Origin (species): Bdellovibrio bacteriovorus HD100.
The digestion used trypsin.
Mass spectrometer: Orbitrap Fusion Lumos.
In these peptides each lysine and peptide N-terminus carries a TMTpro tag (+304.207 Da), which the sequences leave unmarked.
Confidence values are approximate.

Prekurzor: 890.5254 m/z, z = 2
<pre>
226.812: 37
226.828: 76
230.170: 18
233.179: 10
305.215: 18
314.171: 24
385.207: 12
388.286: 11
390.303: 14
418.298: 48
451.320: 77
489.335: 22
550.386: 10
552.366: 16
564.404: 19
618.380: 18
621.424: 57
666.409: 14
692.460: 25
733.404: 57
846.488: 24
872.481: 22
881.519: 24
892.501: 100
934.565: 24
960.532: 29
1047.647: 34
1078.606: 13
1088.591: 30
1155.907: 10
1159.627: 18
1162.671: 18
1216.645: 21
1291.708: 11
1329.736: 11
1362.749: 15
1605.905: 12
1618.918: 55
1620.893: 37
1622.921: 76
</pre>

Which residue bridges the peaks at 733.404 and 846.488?
The residue mass of leucine or isoleucine (L/I) is 113.084, which matches the gap of 113.084.

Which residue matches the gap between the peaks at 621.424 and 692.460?
Gap: 71.036 | Match: alanine (A) | Residue mass: 71.037

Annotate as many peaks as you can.
451.320 is y1 +K; 564.404 is y2 +L; 621.424 is y3 +G; 692.460 is y4 +A; 934.565 is y6 +NQ; 1047.647 is y7 +L; 1162.671 is y8 +D; 1291.708 is y9 +E; 1362.749 is y10 +A; 418.298 is b1 +L; 489.335 is b2 +A; 618.380 is b3 +E; 733.404 is b4 +D; 846.488 is b5 +L; 960.532 is b6 +N; 1088.591 is b7 +Q; 1159.627 is b8 +A; 1216.645 is b9 +G; 1329.736 is b10 +L; 390.303 is a1; 881.519 is prec-18^2+; 305.215 is cleaved tag

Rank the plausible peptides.
LAEDLNQAGLK (0.99)